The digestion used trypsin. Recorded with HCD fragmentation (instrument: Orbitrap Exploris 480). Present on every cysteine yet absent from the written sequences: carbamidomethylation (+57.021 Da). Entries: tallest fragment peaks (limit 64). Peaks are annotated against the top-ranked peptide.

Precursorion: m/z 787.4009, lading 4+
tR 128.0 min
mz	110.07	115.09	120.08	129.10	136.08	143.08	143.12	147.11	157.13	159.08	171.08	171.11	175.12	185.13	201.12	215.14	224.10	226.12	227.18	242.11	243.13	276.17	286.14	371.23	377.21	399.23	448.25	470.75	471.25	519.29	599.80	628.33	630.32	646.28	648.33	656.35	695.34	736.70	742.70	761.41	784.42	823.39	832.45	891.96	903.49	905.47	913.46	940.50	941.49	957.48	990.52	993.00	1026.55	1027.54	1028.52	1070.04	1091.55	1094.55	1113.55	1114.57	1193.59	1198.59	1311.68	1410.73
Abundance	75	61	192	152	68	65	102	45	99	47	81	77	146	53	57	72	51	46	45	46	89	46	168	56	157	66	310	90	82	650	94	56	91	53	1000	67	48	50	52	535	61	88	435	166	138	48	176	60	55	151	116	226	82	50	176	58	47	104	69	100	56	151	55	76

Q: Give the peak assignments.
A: 648.33 -> y6+; 519.29 -> y5+; 761.41 -> y7+; 832.45 -> y8+; 448.25 -> y4+; 993.00 -> b18++; 913.46 -> b8+; 1028.52 -> b19++; 286.14 -> b3+; 891.96 -> b16++; 377.21 -> y3+; 1198.59 -> b11+; 957.48 -> b17++; 175.12 -> y1+; 903.49 -> y9+; 990.52 -> y10+; 143.12 -> a2+; 157.13 -> AI-CO internal; 599.80 -> b11++; 630.32 -> y6-H2O+; 243.13 -> EL internal; 1026.55 -> b9+; 171.11 -> b2+; 215.14 -> EL-CO internal; 1113.55 -> b21-H2O++; 656.35 -> b12++; 399.23 -> b4+; 143.08 -> AA internal; 115.09 -> AA-CO internal; 784.42 -> b7+; 1070.04 -> b20-H2O++; 1193.59 -> b23++; 371.23 -> a4+; 1311.68 -> b12+; 185.13 -> AI internal; 159.08 -> SA internal; 276.17 -> y2+

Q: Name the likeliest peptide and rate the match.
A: GLDIKQEELGDLVDKEMAATSAAIEAATTR
Conf.: secure, 99%

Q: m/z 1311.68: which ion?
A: You are looking at b12+ at m/z 1311.68, which corresponds to the first 12 residues (GLDIKQEELGDL), charge 1+.